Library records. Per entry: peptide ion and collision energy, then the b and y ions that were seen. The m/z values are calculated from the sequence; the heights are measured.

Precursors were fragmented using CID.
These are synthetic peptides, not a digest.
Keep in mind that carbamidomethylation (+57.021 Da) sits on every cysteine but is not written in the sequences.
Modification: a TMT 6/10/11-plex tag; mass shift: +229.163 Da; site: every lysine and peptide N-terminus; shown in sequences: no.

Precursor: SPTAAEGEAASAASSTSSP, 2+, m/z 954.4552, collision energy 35
317.202 <4> <b1>
515.303 <8> <b3>
565.246 <8> <y6>
586.340 <12> <b4>
636.284 <25> <y7>
657.377 <12> <b5>
707.321 <21> <y8>
786.419 <29> <b6>
794.353 <25> <y9>
843.441 <4> <b7>
865.390 <12> <y10>
936.427 <100> <y11>
972.484 <33> <b8>
1043.521 <21> <b9>
1114.558 <67> <b10>
1122.491 <4> <y13>
1201.590 <21> <b11>
1251.534 <4> <y14>
1272.627 <33> <b12>
1343.664 <46> <b13>
1430.696 <17> <b14>
1517.728 <4> <b15>
1618.776 <8> <b16>

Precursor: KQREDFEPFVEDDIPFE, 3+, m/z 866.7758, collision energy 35
295.129 <4> <y2>
392.182 <38> <y3>
505.266 <2> <y4>
558.332 <9> <b5++>
696.388 <22> <b7++>
818.448 <18> <b9++>
932.504 <7> <b11++>
990.017 <9> <b12++>
1047.531 <51> <b13++>
1104.073 <100> <b14++>
1115.657 <2> <b5>
1152.599 <7> <b15++>
1207.552 <2> <y10>
1226.133 <4> <b16++>

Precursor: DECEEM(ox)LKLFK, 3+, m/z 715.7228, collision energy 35
523.344 <100> <y2>
636.428 <100> <y3>
755.370 <100> <b8++>
892.356 <100> <b5>

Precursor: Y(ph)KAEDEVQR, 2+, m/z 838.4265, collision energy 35
303.178 <4> <y2>
402.246 <15> <y3>
473.200 <3> <b1>
515.772 <3> <b4++>
531.289 <88> <y4>
573.286 <14> <b5++>
602.330 <2> <y8++>
637.807 <6> <b6++>
646.315 <24> <y5>
687.341 <6> <b7++>
751.371 <19> <b8++>
775.358 <30> <y6>
830.458 <4> <b2>
846.395 <4> <y7>
901.495 <7> <b3>
1030.537 <23> <b4>
1145.564 <100> <b5>
1203.653 <4> <y8>
1274.607 <13> <b6>
1373.675 <8> <b7>
1501.734 <12> <b8>

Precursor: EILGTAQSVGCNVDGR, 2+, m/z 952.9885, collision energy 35
347.167 <8> <y3>
359.213 <18> <b1>
446.236 <2> <y4>
472.297 <19> <b2>
560.279 <3> <y5>
585.381 <26> <b3>
642.402 <9> <b4>
717.344 <2> <y14++>
720.309 <3> <y6>
743.450 <14> <b5>
777.331 <20> <y7>
814.487 <14> <b6>
876.399 <5> <y8>
942.546 <18> <b7>
963.431 <7> <y9>
1029.578 <14> <b8>
1091.490 <12> <y10>
1128.646 <17> <b9>
1162.527 <18> <y11>
1185.668 <6> <b10>
1263.575 <8> <y12>
1320.596 <36> <y13>
1345.698 <6> <b11>
1433.680 <33> <y14>
1459.741 <8> <b12>
1546.764 <19> <y15>
1558.810 <18> <b13>
1673.837 <100> <b14>
1730.858 <6> <b15>

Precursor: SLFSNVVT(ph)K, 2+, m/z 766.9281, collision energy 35
317.202 <8> <b1>
376.276 <72> <y1>
378.217 <3> <y4++>
430.286 <13> <b2>
478.754 <2> <y6++>
552.289 <2> <y7++>
557.290 <7> <y2>
577.355 <19> <b3>
608.831 <3> <y8++>
656.358 <7> <y3>
664.387 <100> <b4>
755.427 <8> <y4>
778.430 <11> <b5>
869.469 <4> <y5>
877.498 <25> <b6>
956.502 <10> <y6>
976.567 <25> <b7>
1103.570 <8> <y7>
1157.581 <5> <b8>
1216.654 <5> <y8>